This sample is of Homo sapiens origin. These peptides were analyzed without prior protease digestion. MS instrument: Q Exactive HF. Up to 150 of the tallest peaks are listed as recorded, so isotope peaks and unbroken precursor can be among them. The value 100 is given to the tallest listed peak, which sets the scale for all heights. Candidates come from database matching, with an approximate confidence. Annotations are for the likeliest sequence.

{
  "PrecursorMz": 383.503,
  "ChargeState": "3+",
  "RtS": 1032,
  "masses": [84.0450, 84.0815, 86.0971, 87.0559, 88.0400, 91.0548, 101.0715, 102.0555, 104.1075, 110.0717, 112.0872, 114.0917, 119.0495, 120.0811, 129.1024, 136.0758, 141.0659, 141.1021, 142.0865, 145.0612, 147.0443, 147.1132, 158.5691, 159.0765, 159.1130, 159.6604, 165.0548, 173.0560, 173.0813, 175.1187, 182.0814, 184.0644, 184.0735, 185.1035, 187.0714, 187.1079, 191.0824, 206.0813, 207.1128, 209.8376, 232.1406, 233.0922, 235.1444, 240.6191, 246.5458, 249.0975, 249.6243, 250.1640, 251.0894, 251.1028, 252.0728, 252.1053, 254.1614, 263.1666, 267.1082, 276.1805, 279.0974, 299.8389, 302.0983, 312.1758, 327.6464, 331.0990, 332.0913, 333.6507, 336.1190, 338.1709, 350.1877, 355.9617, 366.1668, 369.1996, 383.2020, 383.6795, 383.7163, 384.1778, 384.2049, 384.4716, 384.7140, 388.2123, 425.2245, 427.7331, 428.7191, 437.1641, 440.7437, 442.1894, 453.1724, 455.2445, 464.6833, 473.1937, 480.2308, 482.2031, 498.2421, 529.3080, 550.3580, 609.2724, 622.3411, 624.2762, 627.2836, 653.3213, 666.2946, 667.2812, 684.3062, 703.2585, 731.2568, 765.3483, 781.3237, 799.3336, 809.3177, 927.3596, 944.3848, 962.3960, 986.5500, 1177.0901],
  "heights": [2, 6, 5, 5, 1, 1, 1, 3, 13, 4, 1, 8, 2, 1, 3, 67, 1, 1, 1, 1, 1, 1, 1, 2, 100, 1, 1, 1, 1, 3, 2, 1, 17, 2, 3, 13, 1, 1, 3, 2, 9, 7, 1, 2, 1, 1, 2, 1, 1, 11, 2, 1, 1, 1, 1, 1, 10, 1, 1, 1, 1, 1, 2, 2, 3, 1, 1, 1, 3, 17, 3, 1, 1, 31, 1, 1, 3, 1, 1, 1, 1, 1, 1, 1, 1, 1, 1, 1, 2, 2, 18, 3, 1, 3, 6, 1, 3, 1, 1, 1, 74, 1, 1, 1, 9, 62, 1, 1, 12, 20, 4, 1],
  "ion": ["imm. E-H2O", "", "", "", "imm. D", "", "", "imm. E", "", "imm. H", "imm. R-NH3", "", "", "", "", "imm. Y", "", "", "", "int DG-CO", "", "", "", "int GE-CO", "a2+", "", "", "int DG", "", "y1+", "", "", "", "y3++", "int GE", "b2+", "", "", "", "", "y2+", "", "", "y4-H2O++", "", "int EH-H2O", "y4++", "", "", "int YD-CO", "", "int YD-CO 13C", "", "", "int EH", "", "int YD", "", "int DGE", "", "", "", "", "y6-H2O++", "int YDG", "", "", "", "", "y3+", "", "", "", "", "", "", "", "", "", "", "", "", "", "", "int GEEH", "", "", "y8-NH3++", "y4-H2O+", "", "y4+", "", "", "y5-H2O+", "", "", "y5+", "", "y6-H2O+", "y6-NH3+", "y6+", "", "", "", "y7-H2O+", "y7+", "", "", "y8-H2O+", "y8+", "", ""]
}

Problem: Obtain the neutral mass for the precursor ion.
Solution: Taking the proton mass 1.00728 off the m/z and then multiplying by 3 gives 1147.487 Da.

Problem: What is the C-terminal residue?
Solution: Arginine, R.

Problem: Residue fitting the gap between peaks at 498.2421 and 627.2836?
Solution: Gap: 129.0415 | Match: glutamate (E) | Residue mass: 129.0426

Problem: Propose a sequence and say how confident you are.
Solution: SVYDGEEHGR
Confidence: secure